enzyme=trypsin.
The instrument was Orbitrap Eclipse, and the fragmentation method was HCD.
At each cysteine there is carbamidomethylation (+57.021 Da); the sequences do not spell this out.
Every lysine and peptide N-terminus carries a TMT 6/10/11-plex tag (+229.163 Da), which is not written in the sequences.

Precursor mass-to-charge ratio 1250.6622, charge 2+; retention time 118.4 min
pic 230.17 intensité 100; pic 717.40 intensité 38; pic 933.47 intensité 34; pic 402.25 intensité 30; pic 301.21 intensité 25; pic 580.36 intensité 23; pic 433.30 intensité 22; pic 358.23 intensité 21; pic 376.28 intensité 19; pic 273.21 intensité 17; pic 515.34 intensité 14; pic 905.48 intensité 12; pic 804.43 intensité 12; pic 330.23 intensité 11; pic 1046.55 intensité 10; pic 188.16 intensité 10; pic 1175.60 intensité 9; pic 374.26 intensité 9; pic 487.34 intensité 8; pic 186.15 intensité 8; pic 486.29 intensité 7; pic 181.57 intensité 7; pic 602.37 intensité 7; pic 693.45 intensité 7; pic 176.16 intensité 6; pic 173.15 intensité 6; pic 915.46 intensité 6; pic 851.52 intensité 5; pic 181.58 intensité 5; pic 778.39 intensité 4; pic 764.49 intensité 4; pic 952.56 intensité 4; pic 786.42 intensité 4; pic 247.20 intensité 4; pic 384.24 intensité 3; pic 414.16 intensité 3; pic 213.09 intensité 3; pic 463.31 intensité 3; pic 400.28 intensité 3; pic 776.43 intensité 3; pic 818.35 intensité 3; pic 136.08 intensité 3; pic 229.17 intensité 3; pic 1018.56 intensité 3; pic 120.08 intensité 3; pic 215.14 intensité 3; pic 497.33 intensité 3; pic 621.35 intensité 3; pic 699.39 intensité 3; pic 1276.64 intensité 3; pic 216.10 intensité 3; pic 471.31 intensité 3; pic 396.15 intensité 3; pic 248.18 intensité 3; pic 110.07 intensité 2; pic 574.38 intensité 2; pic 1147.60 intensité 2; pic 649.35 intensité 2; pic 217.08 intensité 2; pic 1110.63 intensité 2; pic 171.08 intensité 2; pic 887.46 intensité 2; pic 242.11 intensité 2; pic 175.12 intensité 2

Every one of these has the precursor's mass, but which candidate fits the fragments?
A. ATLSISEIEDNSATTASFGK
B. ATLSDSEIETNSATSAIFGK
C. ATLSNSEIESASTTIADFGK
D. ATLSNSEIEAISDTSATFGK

B

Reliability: near certain
Peak identities:
230.17	cleaved tag
717.40	b5
933.47	b7
402.25	b2
301.21	b1
580.36	y3
433.30	y2
376.28	y1
273.21	a1
515.34	b3
905.48	a7
804.43	b6
1046.55	b8
1175.60	b9
374.26	a2
487.34	a3
602.37	b4
693.45	y4
915.46	b7-H2O
851.52	y6
764.49	y5
952.56	y7
786.42	b6-H2O
384.24	b2-H2O
776.43	a6
1018.56	a8
120.08	F immonium
215.14	internal-TL
497.33	b3-H2O
699.39	b5-H2O
1276.64	b10
216.10	internal-TN
574.38	a4
1147.60	a9
217.08	internal-SE
1110.63	y9